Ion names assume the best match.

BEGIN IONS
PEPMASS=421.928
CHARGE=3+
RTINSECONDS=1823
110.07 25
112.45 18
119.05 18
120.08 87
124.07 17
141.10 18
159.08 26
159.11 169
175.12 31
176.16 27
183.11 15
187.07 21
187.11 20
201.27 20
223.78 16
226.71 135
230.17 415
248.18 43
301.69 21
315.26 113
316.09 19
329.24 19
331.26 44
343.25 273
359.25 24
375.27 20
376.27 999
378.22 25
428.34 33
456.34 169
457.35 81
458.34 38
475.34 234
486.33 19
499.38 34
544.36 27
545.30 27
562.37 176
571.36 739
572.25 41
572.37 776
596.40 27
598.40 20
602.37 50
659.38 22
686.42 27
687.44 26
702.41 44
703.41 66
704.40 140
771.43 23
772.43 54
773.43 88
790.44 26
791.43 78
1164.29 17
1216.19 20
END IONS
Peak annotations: {"internal-SV-CO": 159.11, "internal-SV": 187.11, "cleaved tag": 230.17, "a1": 315.26, "b1": 343.25, "y1-NH3": 359.25, "y1": 376.27, "a2": 428.34, "b2": 456.34, "y2": 475.34, "y3-H2O": 544.36, "y3": 562.37, "b3": 571.36, "b4": 702.41, "b5-H2O": 771.43}
Possible identities: {"(tmt)-LIDMSVK(tmt)": "99%"}
Modified residues: a TMT 6/10/11-plex tag on the N-terminus and a TMT 6/10/11-plex tag on K7; Molecular formula: C51[13C]8H104N10[15N]2O15S; Explained intensity: 60%; Bond coverage: 6 of 6; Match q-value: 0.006; Species: Arabidopsis thaliana

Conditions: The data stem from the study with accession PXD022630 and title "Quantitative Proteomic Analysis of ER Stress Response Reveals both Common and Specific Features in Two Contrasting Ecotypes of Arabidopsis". Sample from Arabidopsis thaliana. Recorded for this sample: material: whole seedlings. Peptides were generated by digestion with trypsin. Precursors were fragmented using HCD; instrument: Q Exactive.